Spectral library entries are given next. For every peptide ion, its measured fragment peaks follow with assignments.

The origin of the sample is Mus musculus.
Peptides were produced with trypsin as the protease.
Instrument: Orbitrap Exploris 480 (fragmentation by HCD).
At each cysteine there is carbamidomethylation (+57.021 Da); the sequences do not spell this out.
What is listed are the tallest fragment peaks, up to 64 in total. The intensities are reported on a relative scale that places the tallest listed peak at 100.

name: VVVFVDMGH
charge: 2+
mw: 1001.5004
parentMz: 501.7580
mzs: [110.071, 120.081, 129.102, 136.075, 147.076, 147.113, 156.077, 157.134, 159.077, 159.092, 166.086, 171.113, 171.149, 173.056, 173.129, 175.089, 175.119, 183.150, 185.164, 191.081, 199.144, 201.085, 201.124, 213.099, 215.139, 217.134, 219.150, 242.152, 245.129, 247.143, 251.103, 288.204, 298.212, 344.139, 359.716, 375.238, 420.752, 446.276, 459.165, 474.304, 531.267, 550.235, 558.233, 574.776, 617.362, 621.372, 642.408, 653.317, 676.410, 687.285, 688.401, 702.380, 705.299, 718.425, 789.459, 793.416, 795.390, 801.479, 803.444, 804.368, 840.495, 891.436, 902.513, 903.460]
intensities: [18, 35, 19, 23, 5, 9, 31, 10, 6, 21, 4, 5, 79, 8, 30, 5, 19, 6, 6, 4, 55, 7, 16, 19, 5, 15, 14, 6, 9, 8, 16, 7, 5, 15, 74, 7, 13, 5, 18, 26, 6, 5, 25, 6, 7, 38, 5, 8, 5, 5, 8, 9, 35, 100, 7, 4, 7, 12, 18, 32, 7, 6, 9, 6]
assignment: ["H immonium", "F immonium", null, null, null, null, "y1", null, null, null, null, null, "a2", null, null, null, null, null, null, null, "b2", null, null, "y2", null, null, null, null, null, null, null, null, "b3", "y3", null, null, null, null, "y4", null, null, null, "y5", null, null, null, null, null, null, "y6-H2O", null, null, "y6", null, null, null, null, null, null, "y7", null, null, null, null]
Confidence: 0.99

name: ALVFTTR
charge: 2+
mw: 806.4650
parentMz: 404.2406
mzs: [112.087, 115.051, 120.081, 129.103, 131.082, 132.081, 136.076, 143.118, 147.113, 157.061, 157.097, 157.134, 158.093, 159.092, 171.114, 175.072, 175.119, 185.129, 185.165, 203.067, 203.122, 216.114, 217.082, 219.149, 221.129, 233.165, 247.145, 249.125, 259.141, 260.197, 288.205, 300.156, 344.171, 361.199, 377.215, 389.240, 399.212, 400.165, 417.248, 436.232, 460.278, 498.275, 506.272, 507.261, 524.182, 524.283, 529.346, 546.289, 547.282, 551.256, 559.349, 579.329, 604.300, 606.319, 623.351, 629.318, 650.318, 662.374, 693.360, 694.362, 701.315, 706.417, 707.346, 719.327]
intensities: [3, 8, 44, 19, 8, 5, 27, 6, 13, 39, 6, 82, 5, 18, 5, 28, 36, 51, 8, 19, 4, 6, 4, 13, 38, 12, 4, 10, 5, 7, 7, 6, 7, 37, 27, 4, 8, 18, 5, 8, 8, 6, 6, 5, 4, 95, 4, 18, 17, 18, 20, 5, 69, 7, 100, 5, 5, 4, 15, 16, 10, 7, 15, 16]
assignment: ["R-NH3 immonium", null, "F immonium", null, null, null, null, null, null, null, null, "a2", "y1-NH3", null, null, null, "y1", "b2", null, null, null, null, null, "int VF-CO", "int FT-CO", null, "int VF", "int FT", "y2-NH3", null, null, null, null, null, "y3", null, null, null, null, null, null, null, "y4-H2O", "y4-NH3", null, "y4", null, null, null, null, null, null, null, "y5-NH3", "y5", null, null, null, null, null, null, null, null, null]
Confidence: 0.95